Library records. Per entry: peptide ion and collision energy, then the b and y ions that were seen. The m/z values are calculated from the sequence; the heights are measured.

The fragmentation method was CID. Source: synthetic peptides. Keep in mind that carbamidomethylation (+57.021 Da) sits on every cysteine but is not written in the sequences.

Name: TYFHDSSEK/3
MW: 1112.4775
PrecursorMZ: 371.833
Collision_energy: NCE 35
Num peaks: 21
147.113 8 y1
182.097 1 y3^2
225.613 1 y4^2
265.118 100 b2
275.126 18 b4^2
276.155 3 y2
283.127 6 y5^2
332.640 16 b5^2
351.656 52 y6^2
363.187 10 y3
412.187 1 b3
419.672 1 b7^2
450.219 18 y4
484.193 9 b8^2
549.246 2 b4
565.246 45 y5
664.273 1 b5
702.305 11 y6
751.305 1 b6
838.337 1 b7
849.374 1 y7

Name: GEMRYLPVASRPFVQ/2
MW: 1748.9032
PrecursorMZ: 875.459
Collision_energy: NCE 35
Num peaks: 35
246.145 1 y2
318.112 1 b3
393.213 1 y3
424.210 1 b7^2
452.256 1 y8^2
473.744 1 b8^2
474.213 4 b4
490.266 5 y4
509.263 1 b9^2
557.324 1 y10^2
630.830 8 b11^2
637.276 2 b5
646.367 3 y5
679.356 1 b12^2
716.907 2 y12^2
733.399 7 y6
750.360 7 b6
752.890 5 b13^2
782.427 100 y13^2
802.424 23 b14^2
804.436 5 y7
846.948 1 y14^2
847.413 6 b7
903.505 1 y8
946.482 5 b8
1000.557 34 y9
1017.519 5 b9
1104.551 2 b10
1113.641 8 y10
1260.652 3 b11
1276.705 11 y11
1432.806 1 y12
1504.773 1 b13
1563.846 1 y13
1603.841 1 b14

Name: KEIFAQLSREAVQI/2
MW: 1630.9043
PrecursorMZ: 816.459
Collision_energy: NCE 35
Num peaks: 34
258.145 1 b2
260.160 3 y2
359.229 2 y3
371.229 2 b3
430.266 1 y4
458.267 1 y8^2
459.258 1 b8^2
518.297 2 b4
522.296 1 y9^2
537.309 1 b9^2
559.309 1 y5
589.334 4 b5
601.830 2 b10^2
631.349 1 y11^2
637.349 15 b11^2
686.883 20 b12^2
687.891 29 y12^2
715.410 5 y6
717.393 4 b6
750.912 100 b13^2
802.442 10 y7
830.477 4 b7
915.526 8 y8
917.509 3 b8
1043.584 8 y9
1073.610 5 b9
1114.621 8 y10
1202.653 3 b10
1261.690 7 y11
1273.690 9 b11
1372.758 26 b12
1374.774 14 y12
1500.817 1 b13
1503.817 2 y13

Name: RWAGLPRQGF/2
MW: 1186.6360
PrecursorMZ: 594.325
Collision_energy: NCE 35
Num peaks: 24
166.086 1 y1
223.108 7 y2
302.664 1 y5^2
341.195 1 b6^2
343.188 6 b2
351.166 6 y3
359.206 1 y6^2
414.225 9 b3
419.246 75 b7^2
423.235 4 y8^2
471.246 18 b4
483.275 21 b8^2
507.267 4 y4
516.275 1 y9^2
584.330 100 b5
604.320 31 y5
681.383 12 b6
717.404 6 y6
774.426 25 y7
837.484 8 b7
845.463 56 y8
965.543 1 b8
1022.564 2 b9
1031.542 91 y9

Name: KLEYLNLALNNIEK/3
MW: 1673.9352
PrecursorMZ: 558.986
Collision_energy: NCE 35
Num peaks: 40
186.118 1 b3^2
195.123 1 y3^2
242.186 1 b2
252.145 1 y4^2
276.155 4 y2
309.166 1 y5^2
324.192 1 b5^2
365.708 19 y6^2
371.229 4 b3
381.213 6 b6^2
389.239 2 y3
401.227 12 y7^2
437.755 48 b7^2
457.769 10 y8^2
473.274 49 b8^2
503.282 6 y4
514.790 5 y9^2
529.816 19 b9^2
534.292 4 b4
571.332 1 y10^2
586.837 5 b10^2
617.325 48 y5
643.859 5 b11^2
647.376 5 b5
652.864 9 y11^2
700.401 14 b12^2
717.385 1 y12^2
730.409 100 y6
761.419 31 b6
764.922 47 b13^2
773.927 1 y13^2
801.446 37 y7
874.503 27 b7
914.531 3 y8
945.540 14 b8
1028.573 1 y9
1058.625 1 b9
1141.658 1 y10
1172.667 1 b10
1286.710 1 b11

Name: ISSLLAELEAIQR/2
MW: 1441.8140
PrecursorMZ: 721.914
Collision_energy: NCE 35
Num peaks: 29
201.123 1 b2
288.155 4 b3
303.178 30 y2
365.216 2 y6^2
401.239 15 b4
416.262 48 y3
429.738 1 y7^2
465.256 1 y8^2
487.299 95 y4
514.324 21 b5
521.798 1 y9^2
578.340 1 y10^2
585.361 16 b6
616.341 79 y5
621.856 6 y11^2
665.372 2 y12^2
714.403 2 b7
729.425 49 y6
827.487 29 b8
858.468 68 y7
929.505 100 y8
956.530 40 b9
1027.567 36 b10
1042.589 29 y9
1140.651 32 b11
1155.673 4 y10
1242.705 4 y11
1268.710 13 b12
1329.737 1 y12

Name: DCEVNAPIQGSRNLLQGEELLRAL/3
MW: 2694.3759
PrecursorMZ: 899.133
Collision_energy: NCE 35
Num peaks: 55
276.065 2 b2
293.208 1 y5^2
359.240 7 y3
405.107 8 b3
422.250 1 y7^2
472.324 4 y4
504.176 9 b4
571.332 1 y10^2
585.408 5 y5
618.219 4 b5
627.874 2 y11^2
664.307 1 b12^2
684.896 2 y12^2
689.256 15 b6
714.451 7 y6
721.328 3 b13^2
762.946 5 y13^2
777.870 9 b14^2
786.309 3 b7
806.462 4 y14^2
834.412 25 b15^2
834.973 25 y15^2
843.493 5 y7
898.441 1 b16^2
899.003 1 y16^2
900.515 1 y8
926.952 2 b17^2
955.545 2 y17^2
991.473 6 b18^2
1004.071 82 y18^2
1027.451 3 b9
1028.573 13 y9
1039.589 32 y19^2
1055.995 5 b19^2
1084.473 1 b10
1096.611 100 y20^2
1112.537 11 b20^2
1141.658 8 y10
1146.145 33 y21^2
1169.079 28 b21^2
1171.505 2 b11
1210.666 26 y22^2
1247.129 58 b22^2
1254.742 7 y11
1282.648 8 b23^2
1290.682 1 y23^2
1327.606 1 b12
1368.785 4 y12
1441.649 1 b13
1524.886 1 y13
1554.733 1 b14
1611.918 1 y14
1667.817 1 b15
1668.939 1 y15
1796.998 1 y16

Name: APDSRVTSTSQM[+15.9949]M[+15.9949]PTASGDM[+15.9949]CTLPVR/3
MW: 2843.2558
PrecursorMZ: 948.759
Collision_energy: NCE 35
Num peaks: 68
274.187 1 y2
284.124 3 b3
293.190 1 y5^2
364.190 1 b7^2
371.156 73 b4
371.240 73 y3
373.205 3 y6^2
407.706 1 b8^2
458.230 1 b9^2
484.324 18 y4
504.236 2 y8^2
527.257 9 b5
576.263 8 y10^2
585.372 12 y5
626.326 14 b6
639.293 20 b12^2
662.305 3 y12^2
710.832 66 y13^2
712.811 40 b13^2
727.373 38 b7
745.403 17 y6
761.337 8 b14^2
784.349 21 y14^2
811.861 13 b15^2
814.405 34 b8
847.380 56 b16^2
857.867 32 y15^2
890.896 11 b17^2
892.438 32 y7
915.453 50 b9
919.406 15 b18^2
921.896 69 y16^2
965.412 16 y17^2
976.920 34 b19^2
1002.485 18 b10
1007.465 29 y8
1015.936 18 y18^2
1050.438 15 b20^2
1059.452 30 y19^2
1064.486 74 y9
1109.976 9 y20^2
1130.453 31 b21^2
1130.544 31 b11
1151.518 90 y10
1159.510 4 y21^2
1180.977 15 b22^2
1222.555 41 y11
1237.519 100 b23^2
1237.561 100 y22^2
1277.579 20 b12
1281.077 23 y23^2
1286.045 7 b24^2
1323.603 11 y12
1335.579 29 b25^2
1338.590 5 y24^2
1387.117 18 y25^2
1420.656 76 y13
1424.615 36 b13
1521.667 1 b14
1567.691 7 y14
1622.715 3 b15
1693.752 4 b16
1714.727 2 y15
1780.784 1 b17
1837.806 1 b18
1842.785 1 y16
1929.817 1 y17
1952.832 1 b19

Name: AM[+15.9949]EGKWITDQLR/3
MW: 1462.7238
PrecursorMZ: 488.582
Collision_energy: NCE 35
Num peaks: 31
175.119 2 y1
219.080 7 b2
266.148 1 y4^2
267.123 1 b5^2
288.203 4 y2
316.672 11 y5^2
348.122 4 b3
360.163 4 b6^2
373.214 2 y6^2
405.144 1 b4
416.262 20 y3
416.705 20 b7^2
466.253 3 y7^2
467.229 76 b8^2
524.742 6 b9^2
530.301 2 y8^2
531.289 20 y4
533.239 4 b5
558.812 22 y9^2
588.771 3 b10^2
623.333 100 y10^2
632.336 58 y5
645.313 1 b11^2
696.851 5 y11^2
719.318 12 b6
745.420 3 y6
832.402 9 b7
931.500 2 y7
933.450 1 b8
1048.477 1 b9
1176.535 1 b10

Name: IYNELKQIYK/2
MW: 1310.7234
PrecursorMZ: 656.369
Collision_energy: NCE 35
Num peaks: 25
277.155 12 b2
310.176 41 y2
340.211 31 y5^2
381.213 4 b6^2
391.198 9 b3
396.753 30 y6^2
423.260 19 y3
445.243 7 b7^2
461.274 6 y7^2
501.785 2 b8^2
518.295 82 y8^2
520.240 26 b4
551.319 31 y4
583.316 8 b9^2
599.827 100 y9^2
633.324 35 b5
679.414 40 y5
761.419 10 b6
792.498 48 y6
889.478 37 b7
921.540 20 y7
1002.562 72 b8
1035.583 73 y8
1165.625 50 b9
1198.647 4 y9